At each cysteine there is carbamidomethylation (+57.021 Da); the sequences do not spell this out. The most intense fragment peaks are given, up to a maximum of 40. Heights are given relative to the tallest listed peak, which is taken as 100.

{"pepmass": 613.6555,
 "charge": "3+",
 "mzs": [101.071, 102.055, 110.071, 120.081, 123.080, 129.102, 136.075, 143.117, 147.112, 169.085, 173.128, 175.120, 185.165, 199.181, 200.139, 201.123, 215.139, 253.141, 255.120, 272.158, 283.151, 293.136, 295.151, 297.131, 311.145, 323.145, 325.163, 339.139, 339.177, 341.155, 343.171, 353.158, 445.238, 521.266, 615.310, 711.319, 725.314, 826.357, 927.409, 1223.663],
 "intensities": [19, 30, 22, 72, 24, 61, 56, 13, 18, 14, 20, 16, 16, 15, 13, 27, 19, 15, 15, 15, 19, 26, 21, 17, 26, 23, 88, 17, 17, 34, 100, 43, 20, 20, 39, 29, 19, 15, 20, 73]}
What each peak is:
175.120,y1
272.158,b3
521.266,y5
725.314,y7
826.357,y8
927.409,y9
Putative peptide: TGIVDISILTTGM(ox)SATSR
Estimated probability: 90%
Modified residues: oxidation on M13 | Formula: C76H135N21O29S | Monoisotopic mass: 1837.9455 Da | Share of listed intensity explained: 9% | Bonds covered: 6 of 17 | Measured neutral mass: 1837.945 Da | Order not fixed by the main ion series: T1-I3, V4-L9, G12-M13, S14-S17

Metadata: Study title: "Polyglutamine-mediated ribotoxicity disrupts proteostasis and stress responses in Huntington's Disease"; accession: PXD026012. Organisms in this study: Homo sapiens and Mus musculus. Polysome or detergent-resistant aggregate proteins precipitated with methanol-chloroform, reduced, alkylated and trypsin digested in urea. Peptides were separated by nanoLC on a C18 EASY-Spray column and analysed by data-dependent MS/MS on a Q Exactive Plus or Orbitrap Elite. Conditions of this sample: method: HCD, Orbitrap MS/MS peak list (MaxQuant). Digestion protease: trypsin. The software merged each recognised isotope cluster into one peak at charge 1.